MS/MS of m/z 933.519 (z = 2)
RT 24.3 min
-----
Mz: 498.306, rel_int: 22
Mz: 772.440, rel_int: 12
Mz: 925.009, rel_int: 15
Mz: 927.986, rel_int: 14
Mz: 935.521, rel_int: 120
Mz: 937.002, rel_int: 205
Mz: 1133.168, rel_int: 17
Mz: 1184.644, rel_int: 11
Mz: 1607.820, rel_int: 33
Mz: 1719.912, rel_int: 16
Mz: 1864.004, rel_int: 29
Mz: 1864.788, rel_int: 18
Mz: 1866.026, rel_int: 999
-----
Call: RLLDTAGHQQPFLELK
ID confidence: toss-up, 60%
Annotated peaks: b4 at 498.31; precursor-NH3 2+ at 925.01; b15 at 1719.91; precursor at 1866.03

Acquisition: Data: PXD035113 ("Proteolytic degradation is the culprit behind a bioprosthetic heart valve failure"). Species: Homo sapiens. Enzyme used for proteolysis: trypsin. Instrument = maXis.